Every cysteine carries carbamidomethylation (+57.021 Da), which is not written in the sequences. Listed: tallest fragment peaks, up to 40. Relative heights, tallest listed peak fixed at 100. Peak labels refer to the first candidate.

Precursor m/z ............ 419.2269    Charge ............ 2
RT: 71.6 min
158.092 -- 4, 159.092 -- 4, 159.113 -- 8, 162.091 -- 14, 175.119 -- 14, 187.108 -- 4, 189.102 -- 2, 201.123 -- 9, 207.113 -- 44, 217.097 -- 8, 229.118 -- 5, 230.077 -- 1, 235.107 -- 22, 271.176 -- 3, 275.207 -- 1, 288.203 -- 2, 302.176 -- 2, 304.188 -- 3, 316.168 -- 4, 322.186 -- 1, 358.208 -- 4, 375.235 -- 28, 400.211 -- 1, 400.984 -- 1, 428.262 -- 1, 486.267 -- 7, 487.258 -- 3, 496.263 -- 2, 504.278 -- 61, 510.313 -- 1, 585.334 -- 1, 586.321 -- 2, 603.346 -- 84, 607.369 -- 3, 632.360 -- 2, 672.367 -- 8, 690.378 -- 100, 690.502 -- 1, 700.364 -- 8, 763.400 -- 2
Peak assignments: 175.119 [y1 +R]; 288.203 [y2 +L]; 375.235 [y3 +S]; 504.278 [y4 +E]; 603.346 [y5 +V]; 302.176 [y5++]; 690.378 [y6 +S]; 235.107 [b2 +FS]; 158.092 [y1-NH3]; 271.176 [y2-NH3]; 358.208 [y3-NH3]; 486.267 [y4-H2O]; 585.334 [y5-H2O]; 586.321 [y5-NH3]; 672.367 [y6-H2O]; 217.097 [b2-H2O]; 316.168 [b3-H2O]; 207.113 [a2]; 159.113 [int(SV-CO)]; 187.108 [int(SV)]; 201.123 [int(SL)]; 229.118 [int(VE)]
Assignment: FSVESLR 0.99
Modified residues: none
Molecular formula: C37H60N10O12
Calculated monoisotopic mass: 836.4392 Da
Matched intensity: 89%
Backbone bonds with an ion: 6 of 6
Protein match: FAD dependent oxidoreductase domain-containing protein (aq_707, O66924)
Organism: Aquifex aeolicus
Precursor neutral mass: 836.439 Da

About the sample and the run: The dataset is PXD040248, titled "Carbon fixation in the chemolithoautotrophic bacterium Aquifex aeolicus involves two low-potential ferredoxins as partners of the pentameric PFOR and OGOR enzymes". The biological source of the sample is Aquifex aeolicus. Protease used: trypsin. The spectra come from Q Exactive, and fragmentation was by HCD.